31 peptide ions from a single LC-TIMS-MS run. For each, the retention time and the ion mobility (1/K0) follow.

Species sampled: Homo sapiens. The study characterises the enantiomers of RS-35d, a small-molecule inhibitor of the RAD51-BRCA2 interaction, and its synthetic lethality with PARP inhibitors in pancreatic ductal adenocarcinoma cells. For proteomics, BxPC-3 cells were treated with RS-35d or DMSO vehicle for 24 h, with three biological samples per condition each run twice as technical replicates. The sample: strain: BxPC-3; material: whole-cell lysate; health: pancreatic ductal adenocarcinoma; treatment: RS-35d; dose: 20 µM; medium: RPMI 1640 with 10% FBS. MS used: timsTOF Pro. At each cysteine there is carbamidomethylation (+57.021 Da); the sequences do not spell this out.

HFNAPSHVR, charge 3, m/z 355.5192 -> 1/K0 0.723, RT 11.6 min
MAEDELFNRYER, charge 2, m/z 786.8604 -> 1/K0 1.053, RT 29.4 min
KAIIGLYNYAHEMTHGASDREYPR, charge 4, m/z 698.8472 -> 1/K0 0.964, RT 29.9 min
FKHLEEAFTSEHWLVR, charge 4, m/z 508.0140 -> 1/K0 0.849, RT 34.4 min
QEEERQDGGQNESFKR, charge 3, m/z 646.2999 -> 1/K0 0.868, RT 7.9 min
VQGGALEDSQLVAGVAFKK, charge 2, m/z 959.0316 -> 1/K0 1.247, RT 35.4 min
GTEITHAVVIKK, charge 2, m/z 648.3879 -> 1/K0 0.965, RT 17.0 min
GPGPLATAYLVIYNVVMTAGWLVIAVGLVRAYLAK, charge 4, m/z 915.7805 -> 1/K0 1.134, RT 58.9 min
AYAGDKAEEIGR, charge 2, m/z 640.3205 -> 1/K0 0.952, RT 15.5 min
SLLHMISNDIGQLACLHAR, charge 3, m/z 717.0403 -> 1/K0 0.971, RT 47.1 min
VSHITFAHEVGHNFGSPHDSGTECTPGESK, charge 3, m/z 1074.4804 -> 1/K0 1.111, RT 22.5 min
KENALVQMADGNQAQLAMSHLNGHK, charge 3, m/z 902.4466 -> 1/K0 1.063, RT 31.9 min
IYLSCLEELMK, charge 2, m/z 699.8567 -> 1/K0 1.045, RT 48.6 min
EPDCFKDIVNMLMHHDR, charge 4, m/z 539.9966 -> 1/K0 0.786, RT 45.7 min
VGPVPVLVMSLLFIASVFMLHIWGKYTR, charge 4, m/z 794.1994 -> 1/K0 1.029, RT 58.8 min
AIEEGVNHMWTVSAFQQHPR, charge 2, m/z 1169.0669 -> 1/K0 1.275, RT 33.4 min
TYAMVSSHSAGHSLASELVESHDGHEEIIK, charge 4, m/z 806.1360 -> 1/K0 1.024, RT 30.1 min
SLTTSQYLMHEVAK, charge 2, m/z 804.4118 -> 1/K0 1.097, RT 29.4 min
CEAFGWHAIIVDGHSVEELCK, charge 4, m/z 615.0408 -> 1/K0 0.933, RT 39.3 min
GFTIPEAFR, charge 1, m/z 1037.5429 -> 1/K0 1.269, RT 39.0 min
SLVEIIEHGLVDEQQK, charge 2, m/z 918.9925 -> 1/K0 1.171, RT 46.3 min
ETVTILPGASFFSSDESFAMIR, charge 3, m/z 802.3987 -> 1/K0 1.015, RT 57.7 min
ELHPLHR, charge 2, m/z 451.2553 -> 1/K0 0.806, RT 7.9 min
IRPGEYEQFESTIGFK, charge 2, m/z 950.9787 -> 1/K0 1.139, RT 36.6 min
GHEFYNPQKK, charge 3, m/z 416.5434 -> 1/K0 0.725, RT 11.7 min
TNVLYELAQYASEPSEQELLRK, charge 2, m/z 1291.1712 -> 1/K0 1.384, RT 50.1 min
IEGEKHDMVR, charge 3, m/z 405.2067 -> 1/K0 0.745, RT 7.8 min
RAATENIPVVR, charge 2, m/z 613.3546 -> 1/K0 0.914, RT 20.1 min
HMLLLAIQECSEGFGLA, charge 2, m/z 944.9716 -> 1/K0 1.144, RT 58.7 min
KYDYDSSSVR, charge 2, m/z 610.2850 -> 1/K0 0.899, RT 14.8 min
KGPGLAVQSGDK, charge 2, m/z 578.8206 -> 1/K0 0.892, RT 13.4 min